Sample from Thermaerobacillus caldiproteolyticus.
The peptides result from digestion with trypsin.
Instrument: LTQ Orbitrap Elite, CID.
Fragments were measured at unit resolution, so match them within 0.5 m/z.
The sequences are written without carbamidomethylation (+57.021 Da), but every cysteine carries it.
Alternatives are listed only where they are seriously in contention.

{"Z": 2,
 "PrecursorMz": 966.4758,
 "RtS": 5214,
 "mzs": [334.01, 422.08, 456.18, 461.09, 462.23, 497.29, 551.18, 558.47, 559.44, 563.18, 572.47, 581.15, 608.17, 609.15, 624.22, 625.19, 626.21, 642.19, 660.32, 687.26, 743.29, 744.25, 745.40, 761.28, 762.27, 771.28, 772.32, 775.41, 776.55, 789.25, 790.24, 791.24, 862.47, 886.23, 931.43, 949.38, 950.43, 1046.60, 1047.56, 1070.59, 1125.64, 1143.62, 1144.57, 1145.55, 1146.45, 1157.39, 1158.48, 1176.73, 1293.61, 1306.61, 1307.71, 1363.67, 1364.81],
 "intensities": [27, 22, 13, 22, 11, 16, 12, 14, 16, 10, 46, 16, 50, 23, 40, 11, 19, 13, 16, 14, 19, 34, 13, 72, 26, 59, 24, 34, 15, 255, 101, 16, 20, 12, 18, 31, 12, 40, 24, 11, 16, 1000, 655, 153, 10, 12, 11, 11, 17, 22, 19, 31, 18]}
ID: EYFEGYPPSSPSFALLK
Confidence: 90%
Could also be: none found
Elemental formula: C93H130N18O27; Error: +0.9 ppm; Bonds covered: 7 of 16; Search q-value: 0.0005; Organism: Thermaerobacillus caldiproteolyticus; Order not shown by the fragments: E1-E4, P11-K17
Interpreted peaks: 775.41 y7, 862.47 y8, 949.38 y9, 1046.60 y10, 1143.62 y11, 572.47 y11++, 1306.61 y12, 1363.67 y13, 789.25 b6, 1157.39 b10, 422.08 b3-H2O, 608.17 b5-H2O, 771.28 b6-H2O, 761.28 a6, 772.32 b6-H2O iso1, 776.55 y7 iso1, 790.24 b6 iso1, 950.43 y9 iso1, 1047.56 y10 iso1, 1144.57 y11 iso1, 1307.71 y12 iso1, 1364.81 y13 iso1